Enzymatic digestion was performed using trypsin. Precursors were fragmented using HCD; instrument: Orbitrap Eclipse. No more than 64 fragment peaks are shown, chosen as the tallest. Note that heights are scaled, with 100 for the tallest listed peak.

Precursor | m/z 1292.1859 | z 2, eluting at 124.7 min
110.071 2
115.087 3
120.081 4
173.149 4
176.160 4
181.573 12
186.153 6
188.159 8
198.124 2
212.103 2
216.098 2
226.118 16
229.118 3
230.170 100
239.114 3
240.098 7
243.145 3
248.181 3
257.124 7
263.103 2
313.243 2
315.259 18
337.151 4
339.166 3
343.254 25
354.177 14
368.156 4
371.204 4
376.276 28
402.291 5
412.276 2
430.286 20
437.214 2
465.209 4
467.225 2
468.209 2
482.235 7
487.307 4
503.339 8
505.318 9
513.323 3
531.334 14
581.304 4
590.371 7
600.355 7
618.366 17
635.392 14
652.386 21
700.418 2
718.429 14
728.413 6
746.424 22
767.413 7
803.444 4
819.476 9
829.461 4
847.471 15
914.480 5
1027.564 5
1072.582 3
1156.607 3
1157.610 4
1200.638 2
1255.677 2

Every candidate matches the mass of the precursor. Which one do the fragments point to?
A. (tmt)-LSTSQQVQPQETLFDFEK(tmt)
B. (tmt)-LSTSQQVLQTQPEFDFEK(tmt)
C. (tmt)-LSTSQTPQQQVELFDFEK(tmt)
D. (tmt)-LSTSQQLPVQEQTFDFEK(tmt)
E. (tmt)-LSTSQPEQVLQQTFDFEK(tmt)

C ((tmt)-LSTSQTPQQQVELFDFEK(tmt)). Matched b and y ions per candidate: 11 for A, 10 for B, 16 for C, 10 for D and 10 for E.

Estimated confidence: 0.99
Matched peaks:
230.170	tag ion
376.276	y(1)
343.254	b(1)
746.424	b(5)
652.386	y(3)
430.286	b(2)
315.259	a(1)
618.366	b(4)
226.118	int(PQ)
847.471	b(6)
718.429	a(5)
354.177	int(PQQ)
531.334	b(3)
819.476	a(6)
505.318	y(2)
503.339	a(3)
482.235	int(PQQQ)
600.355	b(4)-H2O
767.413	y(4)
590.371	a(4)
257.124	int(QQ)
728.413	b(5)-H2O
402.291	a(2)
914.480	y(5)
1027.564	y(6)
487.307	y(2)-H2O
581.304	int(PQQQV)
1157.610	y(7) M+1
120.081	immonium F
829.461	b(6)-H2O
1156.607	y(7)
1072.582	b(8)
513.323	b(3)-H2O
229.118	int(VE)
198.124	int(PQ-CO)
1200.638	b(9)
216.098	int(SQ)
263.103	int(FD)
412.276	b(2)-H2O
1255.677	y(8)